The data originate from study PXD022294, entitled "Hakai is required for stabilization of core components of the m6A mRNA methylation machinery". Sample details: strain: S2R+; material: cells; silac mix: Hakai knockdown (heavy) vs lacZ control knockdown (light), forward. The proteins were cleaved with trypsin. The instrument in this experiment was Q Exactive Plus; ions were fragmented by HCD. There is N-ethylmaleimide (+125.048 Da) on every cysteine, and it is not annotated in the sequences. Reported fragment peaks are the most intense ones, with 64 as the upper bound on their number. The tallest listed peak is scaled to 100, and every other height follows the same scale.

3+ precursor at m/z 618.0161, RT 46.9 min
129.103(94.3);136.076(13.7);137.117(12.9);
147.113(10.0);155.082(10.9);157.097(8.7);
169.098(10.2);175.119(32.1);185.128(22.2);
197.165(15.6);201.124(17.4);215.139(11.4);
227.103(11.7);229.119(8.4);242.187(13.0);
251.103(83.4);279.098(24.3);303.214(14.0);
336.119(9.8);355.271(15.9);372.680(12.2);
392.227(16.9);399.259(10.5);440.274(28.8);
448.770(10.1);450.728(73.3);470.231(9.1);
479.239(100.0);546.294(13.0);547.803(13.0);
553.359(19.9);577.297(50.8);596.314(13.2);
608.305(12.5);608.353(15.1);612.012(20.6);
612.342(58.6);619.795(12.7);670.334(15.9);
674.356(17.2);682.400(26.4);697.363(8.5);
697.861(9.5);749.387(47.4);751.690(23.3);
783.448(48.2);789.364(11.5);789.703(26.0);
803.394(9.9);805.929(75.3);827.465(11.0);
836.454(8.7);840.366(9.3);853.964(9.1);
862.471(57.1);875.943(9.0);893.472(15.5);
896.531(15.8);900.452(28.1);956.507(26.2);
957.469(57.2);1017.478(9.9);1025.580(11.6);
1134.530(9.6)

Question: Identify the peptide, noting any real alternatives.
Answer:
1. KLLSQQEELTELHKR: almost certain

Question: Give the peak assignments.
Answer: y1 at 175.119; b2 at 242.187; y2 at 303.214; b3 at 355.271; y6 2+ at 392.227; y3 at 440.274; y7 2+ at 448.770; y4 at 553.359; parent-H2O 3+ at 612.012; parent-NH3 3+ at 612.342; y5 at 682.400; y11-NH3 2+ at 697.363; y11-NH3 2+ 13C at 697.861; y12 2+ at 749.387; y6 at 783.448; y13 2+ at 805.929; b7 at 827.465; y14-NH3 2+ at 853.964; y14 2+ at 862.471; y7 at 896.531; b8 at 956.507; y8 at 1025.580

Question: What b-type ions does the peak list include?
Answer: b2, b3, b7 and b8.

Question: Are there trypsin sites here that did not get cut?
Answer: 2 (after K1 and K14).

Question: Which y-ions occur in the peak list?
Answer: y1, y2, y3, y4, y5, y6, y7, y8, y12, y13 and y14.